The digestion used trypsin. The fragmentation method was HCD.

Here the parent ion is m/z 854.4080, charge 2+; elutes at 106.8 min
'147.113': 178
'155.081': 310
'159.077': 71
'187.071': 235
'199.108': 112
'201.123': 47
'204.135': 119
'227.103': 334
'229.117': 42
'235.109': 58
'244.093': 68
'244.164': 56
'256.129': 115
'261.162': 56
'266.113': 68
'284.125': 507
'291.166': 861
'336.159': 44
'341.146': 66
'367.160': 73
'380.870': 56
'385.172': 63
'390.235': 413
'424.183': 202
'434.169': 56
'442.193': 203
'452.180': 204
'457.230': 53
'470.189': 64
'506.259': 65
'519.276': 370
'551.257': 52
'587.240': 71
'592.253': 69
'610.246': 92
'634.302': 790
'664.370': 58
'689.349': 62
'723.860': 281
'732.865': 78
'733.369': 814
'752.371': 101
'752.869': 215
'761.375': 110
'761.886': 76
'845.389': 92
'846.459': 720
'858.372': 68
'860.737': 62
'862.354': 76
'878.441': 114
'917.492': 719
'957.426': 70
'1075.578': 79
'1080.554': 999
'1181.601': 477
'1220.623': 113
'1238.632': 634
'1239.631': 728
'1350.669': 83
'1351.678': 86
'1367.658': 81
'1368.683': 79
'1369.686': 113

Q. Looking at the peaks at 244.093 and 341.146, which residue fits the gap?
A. Gap: 97.053 | Match: proline (P) | Residue mass: 97.053

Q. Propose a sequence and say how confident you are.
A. GEGPEGTYALVDEVSGK
Confidence: almost certain

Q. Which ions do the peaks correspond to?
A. 147.113 -> y1; 155.081 -> GP internal; 159.077 -> a2; 187.071 -> b2; 199.108 -> PE-CO internal; 201.123 -> EV-CO internal; 204.135 -> y2; 227.103 -> PE internal; 229.117 -> EV internal; 235.109 -> YA internal; 244.093 -> b3; 266.113 -> EGP-H2O internal; 284.125 -> EGP internal; 291.166 -> y3; 341.146 -> b4; 385.172 -> PEGT internal; 390.235 -> y4; 442.193 -> a5; 452.180 -> b5-H2O; 457.230 -> LVDE internal; 470.189 -> b5; 519.276 -> y5; 610.246 -> b7-H2O; 634.302 -> y6; 723.860 -> y14-H2O 2+; 732.865 -> y14 2+; 733.369 -> y7; 752.371 -> y15-H2O 2+; 752.869 -> y15-NH3 2+; 761.375 -> y15 2+; 846.459 -> y8; 862.354 -> b9; 917.492 -> y9; 957.426 -> b10-H2O; 1080.554 -> y10; 1181.601 -> y11; 1220.623 -> y12-H2O; 1238.632 -> y12; 1239.631 -> y12 isotope; 1367.658 -> y13